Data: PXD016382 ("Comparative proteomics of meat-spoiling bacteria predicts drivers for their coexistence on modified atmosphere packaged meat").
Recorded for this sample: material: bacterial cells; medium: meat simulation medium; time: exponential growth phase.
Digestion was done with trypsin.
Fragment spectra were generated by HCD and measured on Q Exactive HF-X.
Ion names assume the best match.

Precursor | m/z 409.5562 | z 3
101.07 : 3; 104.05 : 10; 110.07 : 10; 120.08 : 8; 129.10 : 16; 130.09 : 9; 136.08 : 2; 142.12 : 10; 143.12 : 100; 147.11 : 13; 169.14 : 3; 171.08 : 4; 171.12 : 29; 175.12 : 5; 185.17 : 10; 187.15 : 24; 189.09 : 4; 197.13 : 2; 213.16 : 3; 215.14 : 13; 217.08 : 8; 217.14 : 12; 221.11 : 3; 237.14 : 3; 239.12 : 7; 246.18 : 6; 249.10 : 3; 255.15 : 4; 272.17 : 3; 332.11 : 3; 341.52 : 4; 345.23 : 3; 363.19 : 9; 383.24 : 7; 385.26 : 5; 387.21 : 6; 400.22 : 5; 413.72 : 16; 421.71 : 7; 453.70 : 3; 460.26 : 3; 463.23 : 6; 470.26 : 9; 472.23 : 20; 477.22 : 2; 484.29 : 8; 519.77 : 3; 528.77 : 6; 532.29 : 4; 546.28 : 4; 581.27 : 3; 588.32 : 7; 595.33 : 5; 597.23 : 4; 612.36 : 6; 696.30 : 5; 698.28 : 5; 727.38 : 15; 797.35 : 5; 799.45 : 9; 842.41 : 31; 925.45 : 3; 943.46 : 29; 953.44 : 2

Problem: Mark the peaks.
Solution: 147.11 [y1 +K]; 246.18 [y2 +V]; 383.24 [y3 +H]; 484.29 [y4 +T]; 612.36 [y5 +Q]; 727.38 [y6 +D]; 842.41 [y7 +D]; 421.71 [y7 2+]; 943.46 [y8 +T]; 472.23 [y8 2+]; 528.77 [y9 2+ +I]; 171.12 [b2 +AV]; 129.10 [y1-H2O]; 130.09 [y1-NH3]; 595.33 [y5-NH3]; 925.45 [y8-H2O]; 463.23 [y8-H2O 2+]; 519.77 [y9-H2O 2+]; 143.12 [a2]; 185.17 [internal VI-CO]; 187.15 [internal IT-CO]; 189.09 [internal TD-CO]; 197.13 [internal IT-H2O]; 213.16 [internal VI]; 215.14 [internal IT]; 217.08 [internal TD]; 221.11 [internal TH-H2O]; 237.14 [internal HV]; 239.12 [internal TH]; 332.11 [internal TDD]; 101.07 [immonium Q]; 110.07 [immonium H]

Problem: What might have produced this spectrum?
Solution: AVITDDQTHVK - 0.99

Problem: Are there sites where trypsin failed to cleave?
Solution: The peptide contains none.